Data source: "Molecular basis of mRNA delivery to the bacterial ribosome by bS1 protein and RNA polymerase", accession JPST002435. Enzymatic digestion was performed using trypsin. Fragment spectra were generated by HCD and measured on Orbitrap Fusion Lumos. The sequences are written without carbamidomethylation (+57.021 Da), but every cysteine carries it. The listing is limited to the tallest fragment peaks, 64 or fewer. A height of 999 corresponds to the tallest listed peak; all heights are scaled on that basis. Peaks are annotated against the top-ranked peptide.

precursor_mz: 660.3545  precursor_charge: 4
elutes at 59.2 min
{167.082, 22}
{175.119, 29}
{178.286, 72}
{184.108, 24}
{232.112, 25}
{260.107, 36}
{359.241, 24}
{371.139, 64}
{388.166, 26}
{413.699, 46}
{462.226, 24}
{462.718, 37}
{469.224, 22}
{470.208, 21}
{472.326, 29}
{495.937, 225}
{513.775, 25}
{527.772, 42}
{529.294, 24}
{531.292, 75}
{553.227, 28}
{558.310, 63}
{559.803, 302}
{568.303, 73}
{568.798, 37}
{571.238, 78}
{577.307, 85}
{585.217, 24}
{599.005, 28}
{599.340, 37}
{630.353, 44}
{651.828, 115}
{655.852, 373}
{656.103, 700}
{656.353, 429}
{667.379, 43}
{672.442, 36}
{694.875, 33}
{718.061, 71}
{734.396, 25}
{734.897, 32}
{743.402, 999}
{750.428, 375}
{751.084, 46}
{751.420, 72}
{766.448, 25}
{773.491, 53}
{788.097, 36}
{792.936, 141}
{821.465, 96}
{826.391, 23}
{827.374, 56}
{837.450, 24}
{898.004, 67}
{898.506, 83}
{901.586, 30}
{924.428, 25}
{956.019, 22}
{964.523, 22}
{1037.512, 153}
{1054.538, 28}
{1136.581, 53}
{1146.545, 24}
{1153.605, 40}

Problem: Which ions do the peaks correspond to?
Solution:
175.119  y1
232.112  a2
260.107  b2
359.241  y3
371.139  b3-NH3
388.166  b3
413.699  b8-H2O^2
462.226  b9-H2O^2
462.718  b9-NH3^2
469.224  b4-H2O
470.208  b4-NH3
472.326  y4
495.937  y13^3
527.772  b10^2
568.303  b11-H2O^2
568.798  b11-NH3^2
577.307  b11^2
585.217  int. PEEND
599.005  y16^3
599.340  y16^3 M+1
630.353  y11^2
655.852  precursor-H2O^4
656.103  precursor-NH3^4
656.353  precursor-NH3^4 M+1
672.442  y6
694.875  y12^2
718.061  y20^3
734.396  y13-H2O^2
734.897  y13-H2O^2 M+1
743.402  y13^2
751.084  y21^3
751.420  y21^3 M+1
773.491  y7
792.936  y14^2
826.391  b8-H2O
827.374  b8-NH3
837.450  y23^3
898.004  y16^2
898.506  y16^2 M+1
901.586  y8
924.428  b9-NH3
1037.512  b10-NH3
1054.538  b10
1136.581  b11-NH3
1153.605  b11

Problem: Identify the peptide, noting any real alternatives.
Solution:
  QMQVGGKDPLVPEENDKTTVIALR | 0.99

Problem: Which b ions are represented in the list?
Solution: b2, b3, b10 and b11.

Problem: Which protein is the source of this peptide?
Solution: DNA-directed RNA polymerase subunit omega (rpoZ, P0A802), residues 29 to 52.